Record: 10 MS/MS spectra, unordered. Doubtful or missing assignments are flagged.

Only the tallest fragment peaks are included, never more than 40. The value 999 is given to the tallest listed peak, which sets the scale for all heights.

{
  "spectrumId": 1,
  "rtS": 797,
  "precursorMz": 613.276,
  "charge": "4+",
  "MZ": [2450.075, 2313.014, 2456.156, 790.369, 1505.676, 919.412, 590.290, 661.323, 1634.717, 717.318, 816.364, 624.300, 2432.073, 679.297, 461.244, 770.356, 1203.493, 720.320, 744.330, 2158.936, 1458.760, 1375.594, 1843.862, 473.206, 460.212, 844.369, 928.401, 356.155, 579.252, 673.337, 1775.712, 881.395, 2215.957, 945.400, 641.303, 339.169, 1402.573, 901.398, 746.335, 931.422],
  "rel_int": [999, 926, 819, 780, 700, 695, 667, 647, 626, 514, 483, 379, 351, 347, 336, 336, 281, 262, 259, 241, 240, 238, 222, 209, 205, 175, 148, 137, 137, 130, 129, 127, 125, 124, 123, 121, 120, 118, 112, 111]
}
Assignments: y11^2+ = 624.300, y13 +EE = 1505.676, y14 +E = 1634.717, b6 = 816.364, b7 +E = 945.400, b7^2+ = 473.206, b9 +EE = 1203.493, prec = 2450.075
Candidate peptides: {"QC(cam)RIEEEEEVGQELSQ(deam)SWGR": "20%", "QC(cam)RIEEEEEVGQELSQSWGR(cit)": "5%", "QC(cam)RIEEEEEVGQ(deam)ELSQSWGR": "5%"}

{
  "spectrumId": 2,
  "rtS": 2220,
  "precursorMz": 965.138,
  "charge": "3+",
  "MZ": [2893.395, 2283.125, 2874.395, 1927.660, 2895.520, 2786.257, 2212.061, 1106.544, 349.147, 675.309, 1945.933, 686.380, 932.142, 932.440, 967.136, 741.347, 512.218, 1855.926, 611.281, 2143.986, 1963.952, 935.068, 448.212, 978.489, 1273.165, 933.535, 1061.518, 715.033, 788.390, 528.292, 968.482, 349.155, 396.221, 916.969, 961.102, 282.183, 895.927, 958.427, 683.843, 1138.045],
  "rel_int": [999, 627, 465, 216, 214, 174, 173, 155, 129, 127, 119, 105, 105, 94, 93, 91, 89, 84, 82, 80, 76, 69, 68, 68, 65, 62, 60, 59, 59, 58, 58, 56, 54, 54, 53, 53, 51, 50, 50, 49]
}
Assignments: y15 = 1855.926, y18 +QEV = 2212.061, y18^2+ = 1106.544, y19 +A = 2283.125, b3 +AYN = 349.147, b4 +Y = 512.218, b5 +V = 611.281, prec = 2893.395
Candidate peptides: {"AYNYVAQEVDGYH(cam)AFQTLTQIYNK": "25%", "AYNYVAQEVD(cam)GYHAFQTLTQIYNK": "5%"}

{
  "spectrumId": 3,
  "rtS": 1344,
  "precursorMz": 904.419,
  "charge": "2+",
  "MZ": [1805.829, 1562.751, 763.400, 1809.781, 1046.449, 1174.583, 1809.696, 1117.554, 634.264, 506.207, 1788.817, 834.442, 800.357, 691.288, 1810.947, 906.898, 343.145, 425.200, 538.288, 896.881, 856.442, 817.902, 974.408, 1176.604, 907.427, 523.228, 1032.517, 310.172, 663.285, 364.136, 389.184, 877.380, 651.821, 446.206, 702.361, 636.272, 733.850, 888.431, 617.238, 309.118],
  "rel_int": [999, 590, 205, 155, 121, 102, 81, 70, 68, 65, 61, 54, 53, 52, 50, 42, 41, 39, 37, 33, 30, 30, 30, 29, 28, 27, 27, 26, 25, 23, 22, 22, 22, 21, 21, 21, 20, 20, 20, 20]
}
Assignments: y2 +YK = 310.172, y3 +D = 425.200, y4 +L = 538.288, y7 +PGA = 763.400, y8 +A = 834.442, y11 +PDA = 1117.554, y12 +G = 1174.583, y13^2+ +Q = 651.821, y15 +PY = 1562.751, b3 +(carb)-MAP = 343.145, b4 +Y = 506.207, b5 +Q = 634.264, b6 +G = 691.288, b9 +PDA = 974.408, b5-NH3 = 617.238, internal PYQ = 389.184, internal PYQG = 446.206
Candidate peptides: {"(carb)-MAPYQGPDAAPGALDYK": "90%"}
PTMs: carbamylation on the N-terminus

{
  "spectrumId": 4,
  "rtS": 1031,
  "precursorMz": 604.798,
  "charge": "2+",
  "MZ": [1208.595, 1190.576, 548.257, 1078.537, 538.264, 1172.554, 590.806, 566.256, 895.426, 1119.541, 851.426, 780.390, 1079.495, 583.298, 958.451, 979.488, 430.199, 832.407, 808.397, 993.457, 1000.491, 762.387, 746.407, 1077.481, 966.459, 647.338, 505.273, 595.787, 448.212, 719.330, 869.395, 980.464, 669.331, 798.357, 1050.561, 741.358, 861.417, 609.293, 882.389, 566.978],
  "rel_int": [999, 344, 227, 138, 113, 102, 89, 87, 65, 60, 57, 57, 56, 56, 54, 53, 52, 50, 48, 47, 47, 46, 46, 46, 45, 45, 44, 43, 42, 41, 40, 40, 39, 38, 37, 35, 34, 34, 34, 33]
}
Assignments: none made
Candidate peptides: no reliable match

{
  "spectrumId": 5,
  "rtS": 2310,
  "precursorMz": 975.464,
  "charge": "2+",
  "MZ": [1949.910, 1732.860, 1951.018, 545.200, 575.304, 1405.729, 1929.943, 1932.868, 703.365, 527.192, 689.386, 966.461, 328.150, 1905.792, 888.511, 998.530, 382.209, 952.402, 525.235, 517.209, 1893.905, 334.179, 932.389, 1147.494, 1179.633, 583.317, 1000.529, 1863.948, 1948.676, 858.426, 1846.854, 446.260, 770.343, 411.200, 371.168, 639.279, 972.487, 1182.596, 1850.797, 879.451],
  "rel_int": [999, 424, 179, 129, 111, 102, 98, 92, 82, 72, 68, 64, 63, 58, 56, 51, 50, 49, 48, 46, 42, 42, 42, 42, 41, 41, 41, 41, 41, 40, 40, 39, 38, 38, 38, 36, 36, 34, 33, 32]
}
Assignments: y3 +SQH = 371.168, y5 +LV = 583.317, y10 = 998.530, y13 +PYF = 1405.729, y13^2+ = 703.365, y16 +PTE = 1732.860, b5 = 545.200, b8 +PYF = 952.402, y16-NH3^2+ = 858.426, b5-H2O = 527.192, a5 = 517.209, prec-H2O^2+ = 966.461, prec = 1949.910, internal PTE = 328.150
Candidate peptides: {"GC(cam)PTEPYFGSLSALVSQH": "70%"}

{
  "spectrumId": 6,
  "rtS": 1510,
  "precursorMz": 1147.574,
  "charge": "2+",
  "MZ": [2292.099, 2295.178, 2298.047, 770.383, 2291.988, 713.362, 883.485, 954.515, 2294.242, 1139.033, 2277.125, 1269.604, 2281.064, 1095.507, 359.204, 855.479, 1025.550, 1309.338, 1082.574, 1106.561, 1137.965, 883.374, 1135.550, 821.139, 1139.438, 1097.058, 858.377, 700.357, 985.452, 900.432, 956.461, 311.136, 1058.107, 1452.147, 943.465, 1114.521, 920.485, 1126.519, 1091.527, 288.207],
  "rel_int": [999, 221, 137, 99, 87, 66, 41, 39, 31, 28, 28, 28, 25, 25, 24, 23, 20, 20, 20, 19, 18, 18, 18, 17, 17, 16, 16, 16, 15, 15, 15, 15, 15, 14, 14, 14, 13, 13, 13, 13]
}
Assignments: y3 +PSR = 359.204, y8 = 956.461, y12 = 1269.604, b6 = 713.362, b7 +G = 770.383, b8 +L = 883.485, b9 +A = 954.515, b10 +A = 1025.550, b11 +G = 1082.574, a8 = 855.479, prec-NH3^2+ = 1139.033
Candidate peptides: {"VLLEEEGLAAGAGQGEPQE(cam)PSR": "25%", "VLLEEEGLAAGAGQGE(cam)PQEPSR": "10%"}

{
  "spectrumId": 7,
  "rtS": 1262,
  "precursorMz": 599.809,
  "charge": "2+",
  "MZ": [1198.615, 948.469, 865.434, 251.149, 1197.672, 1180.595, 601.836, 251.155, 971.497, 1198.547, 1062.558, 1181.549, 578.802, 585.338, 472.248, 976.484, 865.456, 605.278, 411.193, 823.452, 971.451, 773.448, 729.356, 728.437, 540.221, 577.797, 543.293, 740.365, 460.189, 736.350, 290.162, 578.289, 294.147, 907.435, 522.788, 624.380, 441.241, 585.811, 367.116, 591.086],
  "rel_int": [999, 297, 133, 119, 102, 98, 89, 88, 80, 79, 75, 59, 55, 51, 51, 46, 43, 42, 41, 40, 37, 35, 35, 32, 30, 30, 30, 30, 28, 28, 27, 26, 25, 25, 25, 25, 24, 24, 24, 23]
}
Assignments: y5 = 605.278, y7 +LF = 865.434, y8 +T(-h2o) = 948.469, b2 +HL = 251.149, y4-NH3 = 460.189, prec = 1198.615
Candidate peptides: {"HLT(-h2o)LFQAAC(cam)R": "40%"}

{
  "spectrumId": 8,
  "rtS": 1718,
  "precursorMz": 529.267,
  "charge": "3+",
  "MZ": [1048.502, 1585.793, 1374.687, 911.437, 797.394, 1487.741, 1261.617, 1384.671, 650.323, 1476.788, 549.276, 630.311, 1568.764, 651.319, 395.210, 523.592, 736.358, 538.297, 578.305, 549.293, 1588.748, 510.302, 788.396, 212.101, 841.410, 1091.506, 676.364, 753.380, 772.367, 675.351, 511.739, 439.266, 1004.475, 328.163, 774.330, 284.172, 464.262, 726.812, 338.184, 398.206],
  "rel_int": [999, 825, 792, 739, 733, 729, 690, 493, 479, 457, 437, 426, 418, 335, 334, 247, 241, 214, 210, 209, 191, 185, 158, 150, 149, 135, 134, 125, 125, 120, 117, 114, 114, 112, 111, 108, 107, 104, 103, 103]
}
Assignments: y4 = 549.276, y5 +T = 650.323, y6 +F = 797.394, y7 +N = 911.437, y8 +H = 1048.502, y11 +VNI = 1374.687, b2 +PN = 212.101, b5 +VNI = 538.297, b6 +H = 675.351, b6^2+ = 338.184, b7^2+ +N = 395.210, y12-NH3^2+ = 736.358, b7-NH3 = 772.367, a5 = 510.302, prec-NH3^3+ = 523.592, prec = 1585.793, internal NVN = 328.163, internal VNIH = 464.262
Candidate peptides: {"PNVNIHNFTTSWR": "99%"}
PTMs: none | Specificity: one end was not made by the enzyme

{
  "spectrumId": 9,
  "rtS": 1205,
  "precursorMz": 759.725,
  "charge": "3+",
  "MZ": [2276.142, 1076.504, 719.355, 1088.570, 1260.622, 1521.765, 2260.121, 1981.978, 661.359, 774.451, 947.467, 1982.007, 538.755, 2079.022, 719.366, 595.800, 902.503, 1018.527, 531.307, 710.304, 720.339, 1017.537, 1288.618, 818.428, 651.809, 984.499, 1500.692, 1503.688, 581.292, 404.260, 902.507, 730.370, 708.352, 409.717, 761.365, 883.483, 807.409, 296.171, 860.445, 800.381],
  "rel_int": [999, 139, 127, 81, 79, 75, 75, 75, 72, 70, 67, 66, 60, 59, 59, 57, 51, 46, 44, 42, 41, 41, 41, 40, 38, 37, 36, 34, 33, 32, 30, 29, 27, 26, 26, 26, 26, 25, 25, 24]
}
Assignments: y8 = 1017.537, y9 +A = 1088.570, y16^2+ = 947.467, b10 = 1076.504, b10^2+ = 538.755, b12 +IA = 1260.622
Candidate peptides: {"(fo)-VKAGDSLMVM(ox)IAMKMEHTIK": "10%", "(fo)-VKAGDSLM(ox)VMIAMKMEHTIK": "10%"}

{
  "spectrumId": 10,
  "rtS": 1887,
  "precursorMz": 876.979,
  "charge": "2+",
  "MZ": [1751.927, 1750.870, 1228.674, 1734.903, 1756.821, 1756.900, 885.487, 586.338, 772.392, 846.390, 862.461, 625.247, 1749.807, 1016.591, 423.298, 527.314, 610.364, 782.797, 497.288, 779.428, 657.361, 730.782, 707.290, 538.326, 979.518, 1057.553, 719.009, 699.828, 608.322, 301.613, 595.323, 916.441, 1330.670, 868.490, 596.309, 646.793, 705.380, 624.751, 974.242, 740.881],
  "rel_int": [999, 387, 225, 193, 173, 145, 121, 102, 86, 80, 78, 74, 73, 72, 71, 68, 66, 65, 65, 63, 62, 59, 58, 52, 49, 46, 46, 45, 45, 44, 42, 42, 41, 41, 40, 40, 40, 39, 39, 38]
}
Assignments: y5 = 586.338, y6 +A = 657.361, y7 +D = 772.392, y8 +I = 885.487, y10 +TA = 1057.553, y12^2+ +AS = 608.322, y13 +D = 1330.670, b4 = 423.298, b5 +D = 538.326, b9 = 868.490, b8-H2O = 779.428
Candidate peptides: {"PVIIDASTAIDAPSNLR": "90%"}
PTMs: none | Specificity: one end was not made by the enzyme

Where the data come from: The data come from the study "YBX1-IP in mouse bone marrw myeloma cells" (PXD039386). The sample originates from Mus musculus. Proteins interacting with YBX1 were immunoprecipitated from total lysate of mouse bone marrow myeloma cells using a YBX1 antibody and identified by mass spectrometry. Recorded for this sample: material: bone marrow myeloma cells; treatment: immunoprecipitation with anti-YBX1 antibody; extract: YBX1 immunoprecipitate, in-gel trypsin digest. Protease: trypsin. Note that the data were acquired on Q Exactive HF with CID fragmentation.